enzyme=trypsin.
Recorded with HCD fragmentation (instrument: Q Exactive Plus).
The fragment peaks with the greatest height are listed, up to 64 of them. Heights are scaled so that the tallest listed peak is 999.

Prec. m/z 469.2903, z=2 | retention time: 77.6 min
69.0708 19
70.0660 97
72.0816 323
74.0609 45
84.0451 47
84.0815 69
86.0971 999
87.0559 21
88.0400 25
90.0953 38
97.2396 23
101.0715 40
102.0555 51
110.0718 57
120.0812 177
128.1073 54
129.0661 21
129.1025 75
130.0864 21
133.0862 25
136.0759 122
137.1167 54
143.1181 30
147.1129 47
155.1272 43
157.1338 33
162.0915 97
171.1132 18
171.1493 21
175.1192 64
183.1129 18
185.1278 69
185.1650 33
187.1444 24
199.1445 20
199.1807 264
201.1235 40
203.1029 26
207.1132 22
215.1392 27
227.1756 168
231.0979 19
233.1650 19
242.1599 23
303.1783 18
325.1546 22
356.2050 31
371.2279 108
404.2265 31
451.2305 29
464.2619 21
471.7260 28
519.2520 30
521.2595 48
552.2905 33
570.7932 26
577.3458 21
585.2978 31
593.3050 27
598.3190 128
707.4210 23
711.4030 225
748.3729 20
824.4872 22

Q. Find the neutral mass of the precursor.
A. Result 936.566 Da; calc: (m/z − 1.00728) × 2.

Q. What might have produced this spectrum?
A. LLIGNLER(+10) (prob. 95%)

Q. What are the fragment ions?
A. 185.1278 y1 +R(+10) | 598.3190 y5 | 711.4030 y6 +I | 356.2050 y6++ | 824.4872 y7 +L | 227.1756 b2 +LL | 199.1807 a2 | 143.1181 int IG-CO | 171.1132 int IG | 84.0451 E-H2O immonium | 86.0971 L/I immonium | 87.0559 N immonium | 102.0555 E immonium

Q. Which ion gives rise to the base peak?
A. Assignment for m/z 86.0971: L/I immonium, i.e. the immonium ion of leucine or isoleucine.

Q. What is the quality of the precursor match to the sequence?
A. The theoretical m/z is 469.2889, which gives an error of +3.0 ppm.

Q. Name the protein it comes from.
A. polynucleotide adenylyltransferase (hrg, A0A0B4KG96), residues 408 to 415.